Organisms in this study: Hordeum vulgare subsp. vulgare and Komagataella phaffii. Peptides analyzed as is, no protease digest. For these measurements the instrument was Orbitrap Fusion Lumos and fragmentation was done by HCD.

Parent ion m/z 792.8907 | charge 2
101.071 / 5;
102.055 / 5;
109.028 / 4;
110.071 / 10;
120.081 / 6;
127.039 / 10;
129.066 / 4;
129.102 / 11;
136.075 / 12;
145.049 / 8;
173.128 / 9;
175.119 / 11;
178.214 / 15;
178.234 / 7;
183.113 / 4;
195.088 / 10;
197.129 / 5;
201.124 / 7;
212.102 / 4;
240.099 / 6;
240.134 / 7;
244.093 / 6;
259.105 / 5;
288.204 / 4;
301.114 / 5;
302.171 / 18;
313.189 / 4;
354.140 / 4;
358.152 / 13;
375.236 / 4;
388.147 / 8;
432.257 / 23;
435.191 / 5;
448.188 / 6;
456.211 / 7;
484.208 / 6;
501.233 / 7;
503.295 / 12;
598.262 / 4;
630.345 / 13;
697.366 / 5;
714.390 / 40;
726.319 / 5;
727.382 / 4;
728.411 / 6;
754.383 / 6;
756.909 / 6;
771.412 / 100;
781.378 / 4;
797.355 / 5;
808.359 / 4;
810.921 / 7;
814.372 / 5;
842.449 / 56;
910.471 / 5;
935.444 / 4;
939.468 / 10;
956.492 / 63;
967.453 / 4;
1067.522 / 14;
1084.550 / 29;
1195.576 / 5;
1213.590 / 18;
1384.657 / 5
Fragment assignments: 175.119 (y1), 288.204 (y2), 375.236 (y3), 432.257 (y4), 503.295 (y5), 714.390 (y7), 771.412 (y8), 842.449 (y9), 956.492 (y10), 1084.550 (y11), 1213.590 (y12), 1384.657 (y14), 201.124 (b2), 501.233 (b5), 814.372 (b8), 697.366 (y7-NH3), 754.383 (y8-NH3), 939.468 (y10-NH3), 1067.522 (y11-NH3), 1195.576 (y12-H2O), 183.113 (b2-H2O), 240.134 (b3-H2O), 484.208 (b5-NH3), 173.128 (a2), 129.066 (int(AG)), 212.102 (int(PN)), 244.093 (int(NE)), 259.105 (int(SGN)), 301.114 (int(GNE)), 388.147 (int(SGNE)), 101.071 (Q immonium), 102.055 (E immonium)
Putative peptide: LSGNEQNAGPNAGSLR, 99%
PTMs: none; Precursor mass error: +1.0 ppm; Cleavages seen: 12 of 15; Protein: Peroxidase (LOC123429457, F2E8K5); Residues: 77-92; Taxon: Hordeum vulgare; Order not fixed by the main ion series: L1-S2, G3-N4, P10-N11